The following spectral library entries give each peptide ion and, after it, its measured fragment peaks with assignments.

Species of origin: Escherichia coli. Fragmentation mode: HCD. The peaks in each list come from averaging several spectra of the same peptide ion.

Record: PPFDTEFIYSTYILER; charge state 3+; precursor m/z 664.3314
175.120	21	y1+
183.150	27	?
199.072	15	?
201.124	24	?
211.144	18	?
215.140	16	?
217.083	15	?
218.152	16	?
227.102	21	?
228.135	88	?
229.156	100	?
230.115	16	?
231.098	23	?
244.130	47	?
245.113	14	?
284.125	27	?
327.206	19	?
329.100	16	?
344.183	23	?
365.221	18	?
397.210	24	?
442.182	15	?
463.233	15	?
496.276	16	?
530.331	17	y4+
583.325	17	?
609.341	15	?
625.322	14	?
646.329	38	?
648.295	23	?
687.304	17	b6+
693.404	16	y5+
699.418	35	?
723.409	22	?
788.439	18	?
794.444	17	y6+
834.363	30	b7+
881.480	22	y7+
947.452	24	b8+
1044.543	15	y8+
Confidence in the match: 0.99